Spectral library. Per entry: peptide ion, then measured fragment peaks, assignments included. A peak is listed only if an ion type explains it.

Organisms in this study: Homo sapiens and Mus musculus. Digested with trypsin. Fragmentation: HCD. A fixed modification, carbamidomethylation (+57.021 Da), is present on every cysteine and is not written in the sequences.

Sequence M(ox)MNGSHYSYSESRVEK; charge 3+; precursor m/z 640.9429
110.072 213 Imm-H
129.102 225 y1-H2O
130.087 133 y1-NH3
136.076 680 Imm-Y
147.113 313 y1
279.082 238 b2
393.128 127 b3
618.354 261 y5
619.610 211 p-CH4SO+++
619.950 302 p-CH4SO+++ M+1
624.311 168 y10++
635.267 123 p-NH3+++
692.825 264 y11++
736.344 119 y12++
747.394 111 y6
764.851 405 y13++
813.371 372 y14-NH3++
821.876 999 y14++
834.435 521 y7
887.400 244 y15++
997.496 312 y8
1084.530 515 y9
1247.588 274 y10
Confidence: probable
Competing matches: MM(ox)NGSHYSYSESRVEK - unlikely

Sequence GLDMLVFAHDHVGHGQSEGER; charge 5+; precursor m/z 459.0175
110.071 247 Imm-H
120.081 999 Imm-F
143.118 791 a2
171.113 204 b2
175.119 141 y1
286.139 104 b3
360.159 68 int LDM
361.184 70 y3
450.196 47 y8++
482.212 157 y13+++
505.891 65 y14+++
554.918 258 y15+++
577.255 111 y5
587.942 138 y16+++
596.776 62 y11++
625.636 56 y17+++
654.284 115 y12++
705.314 48 y6
722.818 115 y13++
758.342 166 y14++
762.331 170 y7
831.872 170 y15++
956.415 96 y9
Confidence: confident

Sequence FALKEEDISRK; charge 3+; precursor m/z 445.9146
120.081 999 Imm-F
129.102 739 y1-H2O
130.087 98 y1-NH3
147.113 232 y1
191.118 219 a2
219.112 88 b2
390.246 106 y3
438.726 60 y7++
494.258 66 y8-NH3++
502.773 211 y8++
559.316 126 y9++
594.831 142 y10++
618.352 105 y5
747.402 99 y6
833.397 70 b7
876.443 244 y7
1004.545 41 y8
Confidence: confident

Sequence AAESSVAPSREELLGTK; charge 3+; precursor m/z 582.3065
115.087 622 a2
129.102 999 y1-H2O
130.086 409 y1-NH3
143.081 639 b2
147.113 641 y1
248.161 319 y2
272.124 151 b3
305.183 117 y3
565.321 380 y10++
600.833 447 y11++
650.367 214 y12++
693.880 326 y13++
694.376 336 y13++ M+1
712.354 517 b14-NH3++
728.390 150 y14-H2O++
737.405 731 y14++
792.920 166 y15-H2O++
801.922 489 y15++
837.449 122 y16++
1129.614 221 y10
Confidence: confident

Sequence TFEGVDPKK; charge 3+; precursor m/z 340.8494
120.081 748 Imm-F
129.102 652 y1-H2O
130.086 187 y1-NH3
147.113 290 y1
157.097 41 int GV
169.060 60 int EG-H2O
178.120 126 y3-NH3++
186.634 868 y3++
187.072 69 int EG
213.086 17 int DP
215.103 30 int VD
221.128 999 a2
226.155 391 int PK
231.113 26 b2-H2O
249.123 373 b2
257.195 59 y2-H2O
258.147 14 y7+++
258.182 45 y2-NH3
268.129 114 int EGV-H2O
272.124 32 int GVD
275.208 185 y2
277.118 95 int FE
286.141 15 int EGV
313.189 12 y6-H2O++
322.193 44 y6++
334.140 46 int FEG
354.253 56 y3-H2O
355.235 16 y3-NH3
360.157 20 b3-H2O
372.260 619 y3
377.708 125 y7-H2O++
401.167 42 int EGVD
435.190 27 b4
469.276 19 y4-H2O
470.263 12 y4-NH3
487.287 106 y4
586.360 22 y5
643.376 230 y6
754.413 23 y7-H2O
772.417 71 y7
Confidence: confident